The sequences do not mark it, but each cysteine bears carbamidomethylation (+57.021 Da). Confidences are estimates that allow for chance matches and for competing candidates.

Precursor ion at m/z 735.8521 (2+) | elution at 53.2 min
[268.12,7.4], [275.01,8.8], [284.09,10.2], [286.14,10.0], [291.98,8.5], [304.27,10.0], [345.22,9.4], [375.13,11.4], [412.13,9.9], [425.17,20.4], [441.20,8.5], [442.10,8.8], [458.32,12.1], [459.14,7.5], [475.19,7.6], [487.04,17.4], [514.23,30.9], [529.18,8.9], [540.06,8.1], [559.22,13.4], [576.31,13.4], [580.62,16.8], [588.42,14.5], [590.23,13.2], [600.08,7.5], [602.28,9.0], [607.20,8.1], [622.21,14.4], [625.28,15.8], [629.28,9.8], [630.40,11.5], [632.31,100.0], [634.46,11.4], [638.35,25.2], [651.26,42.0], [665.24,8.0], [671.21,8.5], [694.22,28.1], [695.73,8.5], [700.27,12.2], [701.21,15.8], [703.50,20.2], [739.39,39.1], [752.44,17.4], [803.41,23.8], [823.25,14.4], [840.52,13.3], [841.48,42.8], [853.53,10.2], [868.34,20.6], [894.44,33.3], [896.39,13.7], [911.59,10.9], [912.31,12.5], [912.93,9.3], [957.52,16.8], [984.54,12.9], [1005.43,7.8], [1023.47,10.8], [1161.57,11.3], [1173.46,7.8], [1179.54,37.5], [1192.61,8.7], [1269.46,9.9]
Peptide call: MCPSTAATHPLER
Confidence: almost certain, 99%
PTMs: only the fixed ones | Error: +9.6 ppm | Explained intensity: 25% | Cleavages seen: 6 of 12 | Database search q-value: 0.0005
Fragment assignments: 286.14 = y2-H2O | 291.98 = b2 | 412.13 = y7^2+ | 514.23 = y4 | 559.22 = b5-H2O | 590.23 = y11^2+ | 651.26 = y5 | 701.21 = b7-H2O | 752.44 = y6 | 823.25 = y7 | 894.44 = y8 | 1161.57 = y11-H2O | 1179.54 = y11

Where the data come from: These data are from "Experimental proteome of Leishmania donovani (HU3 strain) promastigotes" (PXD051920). Organism of origin: Leishmania donovani. Mid-log promastigotes lysed in SDS/urea buffer; S-Trap trypsin digestion or short-run SDS-PAGE in-gel digestion with trypsin or chymotrypsin; C18 desalting; nanoLC (180 min gradient, C18) on LTQ-Orbitrap Velos Pro, top-20 DDA with dynamic exclusion. Sample details: strain: HU3; material: promastigote cells; time: mid-logarithmic growth phase; medium: RPMI with 10% fetal bovine serum and hemin. Proteins were proteolysed with trypsin. Data acquired on LTQ Orbitrap Velos. Fragments were measured at unit resolution, so match them within 0.5 m/z.